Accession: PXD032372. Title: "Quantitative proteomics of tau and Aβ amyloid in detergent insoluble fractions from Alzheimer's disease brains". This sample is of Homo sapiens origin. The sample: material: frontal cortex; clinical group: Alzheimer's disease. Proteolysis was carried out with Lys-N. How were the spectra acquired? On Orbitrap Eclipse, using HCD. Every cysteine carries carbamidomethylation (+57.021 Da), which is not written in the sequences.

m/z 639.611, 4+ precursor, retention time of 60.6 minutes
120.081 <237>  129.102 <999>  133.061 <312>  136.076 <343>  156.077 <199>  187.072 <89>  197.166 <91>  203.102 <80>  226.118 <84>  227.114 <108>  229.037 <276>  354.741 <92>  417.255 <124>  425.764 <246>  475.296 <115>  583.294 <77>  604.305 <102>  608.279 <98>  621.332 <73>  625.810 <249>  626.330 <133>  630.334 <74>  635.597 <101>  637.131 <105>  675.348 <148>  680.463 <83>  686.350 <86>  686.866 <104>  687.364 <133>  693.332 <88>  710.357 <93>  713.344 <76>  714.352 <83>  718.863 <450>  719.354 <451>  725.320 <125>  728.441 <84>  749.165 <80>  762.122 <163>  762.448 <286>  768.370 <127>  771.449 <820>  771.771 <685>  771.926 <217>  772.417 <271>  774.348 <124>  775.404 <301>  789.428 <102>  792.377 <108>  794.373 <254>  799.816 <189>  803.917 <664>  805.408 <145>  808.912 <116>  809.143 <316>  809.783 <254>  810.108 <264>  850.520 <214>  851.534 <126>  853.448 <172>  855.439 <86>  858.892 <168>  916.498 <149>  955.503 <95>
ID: KGIRPAINVGLSVSRVGSAAQTRAM(+15.99)
Confidence: probable
PTMs: oxidation on M25
Theoretical neutral mass: 2554.4126 Da
Share of listed intensity explained: 24%
Cleavages seen: 7 of 24
Neutral mass: 2554.415 Da
Fragment annotation:
ion	m/z
b8-NH3++	417.255
b8++	425.764
b9++	475.296
y12++	625.810
y13++	675.348
y14-CH4SO++	686.866
y14-CH4SO++ 13C	687.364
y6+	693.332
y14-NH3++	710.357
y14++	718.863
y15++	775.404
y16++	803.917
b8+	850.520
y17++	853.448